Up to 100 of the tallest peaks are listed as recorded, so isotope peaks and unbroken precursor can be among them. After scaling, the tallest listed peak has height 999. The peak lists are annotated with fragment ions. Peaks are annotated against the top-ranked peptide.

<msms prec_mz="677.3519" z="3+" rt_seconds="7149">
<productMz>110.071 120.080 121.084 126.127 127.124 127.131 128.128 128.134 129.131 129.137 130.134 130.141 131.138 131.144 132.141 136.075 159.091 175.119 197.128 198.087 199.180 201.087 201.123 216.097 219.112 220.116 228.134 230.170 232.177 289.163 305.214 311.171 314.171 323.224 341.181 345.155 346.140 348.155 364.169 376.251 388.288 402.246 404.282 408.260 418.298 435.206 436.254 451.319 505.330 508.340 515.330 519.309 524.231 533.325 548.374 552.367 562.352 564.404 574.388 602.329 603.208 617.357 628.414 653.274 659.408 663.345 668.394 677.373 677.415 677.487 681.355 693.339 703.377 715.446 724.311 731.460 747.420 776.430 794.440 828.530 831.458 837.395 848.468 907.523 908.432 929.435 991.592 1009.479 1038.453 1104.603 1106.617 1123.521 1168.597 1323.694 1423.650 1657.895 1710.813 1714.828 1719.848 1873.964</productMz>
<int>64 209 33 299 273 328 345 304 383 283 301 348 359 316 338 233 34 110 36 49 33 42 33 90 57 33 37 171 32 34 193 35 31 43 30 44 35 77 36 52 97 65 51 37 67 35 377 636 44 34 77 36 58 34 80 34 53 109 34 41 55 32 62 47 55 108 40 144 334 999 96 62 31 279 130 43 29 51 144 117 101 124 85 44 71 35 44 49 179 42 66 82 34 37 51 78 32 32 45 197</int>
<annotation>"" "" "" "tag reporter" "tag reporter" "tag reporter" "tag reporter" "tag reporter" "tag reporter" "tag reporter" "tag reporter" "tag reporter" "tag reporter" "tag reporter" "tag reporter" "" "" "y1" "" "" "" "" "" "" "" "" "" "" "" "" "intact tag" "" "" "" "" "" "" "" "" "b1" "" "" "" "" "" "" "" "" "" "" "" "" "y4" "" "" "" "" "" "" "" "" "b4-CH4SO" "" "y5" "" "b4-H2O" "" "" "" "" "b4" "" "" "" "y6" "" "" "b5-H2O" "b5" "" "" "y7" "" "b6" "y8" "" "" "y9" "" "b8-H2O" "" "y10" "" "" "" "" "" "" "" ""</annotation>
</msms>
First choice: [+304.2071]-AM[+15.9949]GTLLNTAIAEMMSR
Confidence in the match: firm
Modified residues: a TMTpro tag on the N-terminus and oxidation on M2 | Molecular formula: C78[13C]7H149N21[15N]2O27S3 | Monoisotopic mass: 2029.0331 Da | Matched intensity: 44% | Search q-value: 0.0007 | Protein's organism: Mus musculus | Observed mass: 2029.034 Da | Residues the ladder does not order: M2-T4, M13-S15

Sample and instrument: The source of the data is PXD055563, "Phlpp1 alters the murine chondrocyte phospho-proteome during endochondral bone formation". The sample under study is from Mus musculus. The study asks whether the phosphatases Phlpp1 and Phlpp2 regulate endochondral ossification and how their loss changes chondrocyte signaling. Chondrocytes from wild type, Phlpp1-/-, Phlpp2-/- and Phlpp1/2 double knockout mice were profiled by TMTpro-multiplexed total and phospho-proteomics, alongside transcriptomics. The sample: material: chondrocytes; extract: total protein (unenriched); fraction: 01. The proteins underwent trypsin digestion. The instrument was Orbitrap Fusion Lumos.